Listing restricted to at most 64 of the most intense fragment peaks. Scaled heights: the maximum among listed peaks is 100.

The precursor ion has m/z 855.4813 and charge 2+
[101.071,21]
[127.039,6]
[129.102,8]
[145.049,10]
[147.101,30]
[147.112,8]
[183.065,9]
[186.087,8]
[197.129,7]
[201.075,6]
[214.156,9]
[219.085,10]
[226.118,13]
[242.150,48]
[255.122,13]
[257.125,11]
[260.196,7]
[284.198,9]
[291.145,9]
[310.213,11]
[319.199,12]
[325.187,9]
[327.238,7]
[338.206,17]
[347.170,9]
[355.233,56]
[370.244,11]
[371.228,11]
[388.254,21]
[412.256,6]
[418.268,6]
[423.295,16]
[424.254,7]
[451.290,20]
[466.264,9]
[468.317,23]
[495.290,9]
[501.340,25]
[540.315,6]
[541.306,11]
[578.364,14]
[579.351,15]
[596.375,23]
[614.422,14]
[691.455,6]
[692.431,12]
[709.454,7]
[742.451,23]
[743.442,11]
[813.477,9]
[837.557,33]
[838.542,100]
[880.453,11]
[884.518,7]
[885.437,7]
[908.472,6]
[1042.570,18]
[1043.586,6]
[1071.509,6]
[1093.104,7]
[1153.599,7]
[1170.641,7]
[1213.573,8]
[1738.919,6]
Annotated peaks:
147.112 → y1 +K
319.199 → y3 +AT
418.268 → y4 +V
742.451 → y7 +PQV
813.477 → y8 +A
884.518 → y9 +A
1042.570 → y11 +GT
1170.641 → y12 +Q
284.198 → b3 +LGL
355.233 → b4 +A
412.256 → b5 +G
540.315 → b6 +Q
129.102 → y1-H2O
1153.599 → y12-NH3
880.453 → b10-NH3
327.238 → a4
242.150 → internal GLA
257.125 → internal AGQ
325.187 → internal PQV
371.228 → internal VVAT
424.254 → internal PQVV
495.290 → internal PQVVA
101.071 → Imm-Q
Potential peptides:
1. LGLAGQQGTAAPQVVATK [secure, 99%]
Elemental formula: C74H128N22O24
Calculated monoisotopic mass: 1708.9472 Da
Error: +0.5 ppm
From protein: EF-hand domain-containing protein (CHLRE_07g314800v5, A0A2K3DIL5)
Location: 750-767
Organism: Chlamydomonas reinhardtii
Order not shown by the fragments: L1-L3, G8-T9, P12-V14, A16-T17

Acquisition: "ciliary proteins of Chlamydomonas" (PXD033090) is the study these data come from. Taxon: Chlamydomonas reinhardtii. Recorded for this sample: strain: 21gr (CC-1690, mt+); genotype: wild type; material: cilia. The protease here was trypsin. Instrument and fragmentation method: Q Exactive HF, HCD.